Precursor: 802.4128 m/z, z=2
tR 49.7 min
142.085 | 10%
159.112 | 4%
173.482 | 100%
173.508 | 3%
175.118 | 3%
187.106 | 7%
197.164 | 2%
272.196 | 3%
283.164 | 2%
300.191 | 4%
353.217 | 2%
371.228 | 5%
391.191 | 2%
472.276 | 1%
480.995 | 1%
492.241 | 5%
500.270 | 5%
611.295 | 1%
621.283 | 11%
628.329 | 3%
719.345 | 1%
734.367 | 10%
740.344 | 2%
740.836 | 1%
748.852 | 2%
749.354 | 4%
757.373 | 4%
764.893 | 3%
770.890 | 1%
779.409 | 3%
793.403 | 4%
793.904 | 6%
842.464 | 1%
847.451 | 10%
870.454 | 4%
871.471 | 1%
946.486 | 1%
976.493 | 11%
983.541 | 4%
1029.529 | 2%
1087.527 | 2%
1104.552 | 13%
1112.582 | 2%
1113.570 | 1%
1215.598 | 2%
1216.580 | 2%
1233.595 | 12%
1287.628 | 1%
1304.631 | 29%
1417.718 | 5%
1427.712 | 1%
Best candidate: K[+58.0055]LAEQELIETSER - likely, 75%
Neutral mass: 1602.811 Da
Assigned peaks: 159.112 [a1] | 175.118 [y1] | 272.196 [a2] | 283.164 [b2-NH3] | 300.191 [b2] | 353.217 [b3-H2O] | 371.228 [b3] | 391.191 [y3] | 472.276 [a4] | 492.241 [y4] | 500.270 [b4] | 621.283 [y5] | 628.329 [b5] | 734.367 [y6] | 740.344 [b6-NH3] | 757.373 [b6] | 793.403 [parent-H2O 2+] | 793.904 [parent-NH3 2+] | 842.464 [a7] | 847.451 [y7] | 870.454 [b7] | 976.493 [y8] | 983.541 [b8] | 1087.527 [y9-NH3] | 1104.552 [y9] | 1112.582 [b9] | 1233.595 [y10] | 1304.631 [y11] | 1417.718 [y12]

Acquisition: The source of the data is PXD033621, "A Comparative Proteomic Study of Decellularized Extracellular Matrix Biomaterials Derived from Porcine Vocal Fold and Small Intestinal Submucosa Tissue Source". Sample origin: Sus scrofa. Conditions of this sample: material: vocal fold; treatment: native (not decellularized). Proteolysis: trypsin. The instrument was Orbitrap Fusion.